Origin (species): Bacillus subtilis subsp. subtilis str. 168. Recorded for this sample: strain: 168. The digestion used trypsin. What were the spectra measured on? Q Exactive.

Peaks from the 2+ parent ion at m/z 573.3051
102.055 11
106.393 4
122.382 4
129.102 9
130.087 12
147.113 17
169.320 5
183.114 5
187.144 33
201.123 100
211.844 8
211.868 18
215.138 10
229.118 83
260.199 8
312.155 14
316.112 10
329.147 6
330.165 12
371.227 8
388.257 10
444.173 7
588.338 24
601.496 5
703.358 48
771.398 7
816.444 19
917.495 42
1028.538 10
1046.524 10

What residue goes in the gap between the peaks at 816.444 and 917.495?
With a residue mass of 101.048, threonine (T) matches the gap of 101.051.

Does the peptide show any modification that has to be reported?
No, nothing to report.

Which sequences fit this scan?
VETLDAEQIK (99%)

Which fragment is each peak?
imm E (102.06), y1-H2O (129.10), y1-NH3 (130.09), y1 (147.11), TL-CO internal (187.14), a2 (201.12), TL internal (215.14), b2 (229.12), y2 (260.20), b3-H2O (312.16), DAE internal (316.11), AEQ internal (329.15), b3 (330.17), y3-NH3 (371.23), y3 (388.26), DAEQ internal (444.17), y5 (588.34), y6 (703.36), y7 (816.44), y8 (917.50), y9-H2O (1028.54), y9 (1046.52)

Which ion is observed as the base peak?
It is a2 at m/z 201.123: the first 2 residues (VE), charge 1+, minus CO.

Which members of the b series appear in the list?
b2 and b3.

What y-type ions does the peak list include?
y1, y2, y3, y5, y6, y7, y8 and y9.

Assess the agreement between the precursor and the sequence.
Calculation gives m/z 573.3061, hence an error of -1.7 ppm.